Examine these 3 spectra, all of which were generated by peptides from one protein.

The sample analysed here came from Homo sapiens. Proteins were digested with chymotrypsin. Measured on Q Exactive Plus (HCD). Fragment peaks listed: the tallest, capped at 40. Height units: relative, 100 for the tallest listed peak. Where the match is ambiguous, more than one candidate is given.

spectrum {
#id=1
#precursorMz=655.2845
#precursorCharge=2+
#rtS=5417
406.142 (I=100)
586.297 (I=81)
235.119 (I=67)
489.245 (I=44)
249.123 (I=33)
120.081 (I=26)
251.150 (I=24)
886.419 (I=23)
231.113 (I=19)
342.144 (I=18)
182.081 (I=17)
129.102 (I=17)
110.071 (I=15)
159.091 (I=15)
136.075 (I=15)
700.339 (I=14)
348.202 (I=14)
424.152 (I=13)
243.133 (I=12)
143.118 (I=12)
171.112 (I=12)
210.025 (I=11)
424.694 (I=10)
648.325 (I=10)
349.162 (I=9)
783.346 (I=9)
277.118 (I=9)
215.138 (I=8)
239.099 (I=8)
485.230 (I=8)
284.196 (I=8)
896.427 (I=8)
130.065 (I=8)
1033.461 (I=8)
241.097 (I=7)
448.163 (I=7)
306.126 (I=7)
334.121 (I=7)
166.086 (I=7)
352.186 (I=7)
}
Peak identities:
182.081 → y1
239.099 → y2
352.186 → y3
489.245 → y4
586.297 → y5
700.339 → y6
886.419 → y7
1033.461 → y8
277.118 → b2
424.152 → b3
406.142 → b3-H2O
249.123 → a2
143.118 → internal LG-CO
171.112 → internal LG
235.119 → internal PH
251.150 → internal HL
306.126 → internal M(ox)W-CO
334.121 → internal M(ox)W
348.202 → internal PHL
349.162 → internal NPH
448.163 → internal M(ox)WN
110.071 → Imm-H
120.081 → Imm-F
136.075 → Imm-Y
159.091 → Imm-W
Best candidate: EFM(ox)WNPHLGY
Assignment confidence: 99%

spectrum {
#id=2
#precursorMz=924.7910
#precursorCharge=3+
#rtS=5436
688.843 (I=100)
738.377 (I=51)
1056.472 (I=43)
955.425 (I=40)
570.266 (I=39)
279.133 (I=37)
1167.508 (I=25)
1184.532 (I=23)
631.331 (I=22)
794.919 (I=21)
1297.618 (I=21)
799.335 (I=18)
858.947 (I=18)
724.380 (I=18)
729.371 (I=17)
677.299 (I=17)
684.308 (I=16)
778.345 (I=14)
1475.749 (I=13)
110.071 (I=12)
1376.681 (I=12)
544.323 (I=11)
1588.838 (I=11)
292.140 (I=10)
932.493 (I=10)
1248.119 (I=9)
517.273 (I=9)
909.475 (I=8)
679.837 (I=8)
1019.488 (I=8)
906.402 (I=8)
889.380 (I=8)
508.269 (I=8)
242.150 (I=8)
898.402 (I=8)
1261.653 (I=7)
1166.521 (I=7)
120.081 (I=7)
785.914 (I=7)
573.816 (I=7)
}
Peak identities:
279.133 → y2
570.266 → y5
684.308 → y6
799.335 → y7
898.402 → y8
955.425 → y9
1056.472 → y10
1184.532 → y11
1297.618 → y12
544.323 → b5
932.493 → b9
517.273 → b10++
573.816 → b11++
1261.653 → b12
631.331 → b12++
1376.681 → b13
688.843 → b13++
1475.749 → b14
738.377 → b14++
1588.838 → b15
794.919 → b15++
858.947 → b16++
909.475 → b17++
1166.521 → y11-H2O
1167.508 → y11-NH3
508.269 → b10-H2O++
679.837 → b13-H2O++
729.371 → b14-H2O++
785.914 → b15-H2O++
242.150 → internal IQ
292.140 → internal PGH
110.071 → Imm-H
120.081 → Imm-F
Best candidate: RAKSTPSGFTLDDVIQTGVDNPGHPY
Assignment confidence: 99%

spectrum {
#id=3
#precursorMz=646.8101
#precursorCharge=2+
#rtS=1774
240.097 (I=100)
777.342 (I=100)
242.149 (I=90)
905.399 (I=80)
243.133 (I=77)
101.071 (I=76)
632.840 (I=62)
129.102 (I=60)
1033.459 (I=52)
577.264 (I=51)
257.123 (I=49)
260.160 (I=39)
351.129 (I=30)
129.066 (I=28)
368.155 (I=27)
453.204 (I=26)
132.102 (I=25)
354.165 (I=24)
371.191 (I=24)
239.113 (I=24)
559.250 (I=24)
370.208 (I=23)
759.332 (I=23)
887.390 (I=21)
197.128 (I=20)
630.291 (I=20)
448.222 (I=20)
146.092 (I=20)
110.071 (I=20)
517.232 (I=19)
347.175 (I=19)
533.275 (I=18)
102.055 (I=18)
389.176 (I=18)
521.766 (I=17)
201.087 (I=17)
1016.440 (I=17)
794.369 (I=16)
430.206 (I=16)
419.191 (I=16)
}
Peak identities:
132.102 → y1
260.160 → y2
347.175 → b3
448.222 → b4
577.264 → b5
777.342 → b7
389.176 → b7++
905.399 → b8
453.204 → b8++
1033.459 → b9
517.232 → b9++
242.149 → y2-H2O
243.133 → y2-NH3
370.208 → y3-H2O
371.191 → y3-NH3
559.250 → b5-H2O
630.291 → b6-H2O
759.332 → b7-H2O
887.390 → b8-H2O
1016.440 → b9-NH3
201.087 → internal EA
257.123 → internal QQ
101.071 → Imm-Q
102.055 → Imm-E
Best candidate: KSMTEAEQQQL
Assignment confidence: 99%

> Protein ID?
Creatine kinase B-type (CKB, P12277).

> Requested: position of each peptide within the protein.
RAKSTPSGFTLDDVIQTGVDNPGHPY (43-68), KSMTEAEQQQL (177-187), EFMWNPHLGY (270-279).

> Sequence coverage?
47 out of 381 residues (12%).